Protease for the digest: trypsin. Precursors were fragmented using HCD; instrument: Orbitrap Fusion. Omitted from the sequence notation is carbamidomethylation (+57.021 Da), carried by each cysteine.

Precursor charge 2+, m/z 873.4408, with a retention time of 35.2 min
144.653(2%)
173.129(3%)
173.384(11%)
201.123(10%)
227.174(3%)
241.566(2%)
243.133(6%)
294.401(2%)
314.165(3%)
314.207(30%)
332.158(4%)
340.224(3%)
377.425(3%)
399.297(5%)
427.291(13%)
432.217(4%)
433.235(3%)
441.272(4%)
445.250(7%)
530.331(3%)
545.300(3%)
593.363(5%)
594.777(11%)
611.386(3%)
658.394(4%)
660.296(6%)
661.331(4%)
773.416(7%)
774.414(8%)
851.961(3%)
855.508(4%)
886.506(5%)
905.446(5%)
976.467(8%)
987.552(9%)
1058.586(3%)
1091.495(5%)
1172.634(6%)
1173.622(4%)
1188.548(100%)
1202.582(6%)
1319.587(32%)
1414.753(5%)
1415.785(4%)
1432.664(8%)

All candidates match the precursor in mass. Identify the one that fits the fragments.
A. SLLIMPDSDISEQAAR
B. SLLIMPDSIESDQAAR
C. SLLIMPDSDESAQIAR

Answer: A (SLLIMPDSDISEQAAR).

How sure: 99%
Fragment matches: 445.25 (y4), 661.33 (y6), 774.41 (y7), 976.47 (y9), 1091.50 (y10), 1188.55 (y11), 594.78 (y11²⁺), 1319.59 (y12), 660.30 (y12²⁺), 1432.66 (y13), 201.12 (b2), 314.21 (b3), 427.29 (b4), 173.13 (a2), 399.30 (a4), 227.17 (LL internal)